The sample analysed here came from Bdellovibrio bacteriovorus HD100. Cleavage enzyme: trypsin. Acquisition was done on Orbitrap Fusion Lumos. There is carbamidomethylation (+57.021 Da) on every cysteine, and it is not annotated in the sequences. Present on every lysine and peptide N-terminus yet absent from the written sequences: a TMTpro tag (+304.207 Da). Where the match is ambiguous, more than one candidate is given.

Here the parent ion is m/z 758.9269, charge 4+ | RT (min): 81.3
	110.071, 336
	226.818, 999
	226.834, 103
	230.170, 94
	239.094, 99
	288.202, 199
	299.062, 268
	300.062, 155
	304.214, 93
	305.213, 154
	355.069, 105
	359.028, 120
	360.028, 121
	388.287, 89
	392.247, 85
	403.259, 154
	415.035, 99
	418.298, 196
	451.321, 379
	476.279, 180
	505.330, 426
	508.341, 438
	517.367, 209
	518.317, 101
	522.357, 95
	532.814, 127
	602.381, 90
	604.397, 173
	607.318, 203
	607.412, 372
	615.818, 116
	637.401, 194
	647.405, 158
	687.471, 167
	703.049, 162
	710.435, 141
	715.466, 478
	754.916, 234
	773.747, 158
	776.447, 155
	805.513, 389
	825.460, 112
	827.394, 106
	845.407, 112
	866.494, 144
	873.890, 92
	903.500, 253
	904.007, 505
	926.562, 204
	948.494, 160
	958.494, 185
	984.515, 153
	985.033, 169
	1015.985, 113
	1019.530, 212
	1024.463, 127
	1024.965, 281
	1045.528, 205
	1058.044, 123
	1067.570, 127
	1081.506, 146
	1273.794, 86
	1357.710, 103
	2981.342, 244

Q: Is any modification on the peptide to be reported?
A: No modification to report.

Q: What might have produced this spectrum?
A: {"LGTAEGDAWNKDTFIPTVGK": "99%"}

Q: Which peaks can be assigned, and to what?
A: 305.213 (whole tag), 403.259 (y5^2), 418.298 (b1), 451.321 (y1), 508.341 (y2), 607.412 (y3), 647.405 (b4), 776.447 (b5), 805.513 (y5), 948.494 (b7), 984.515 (b13^2), 1019.530 (b8), 1058.044 (b14^2)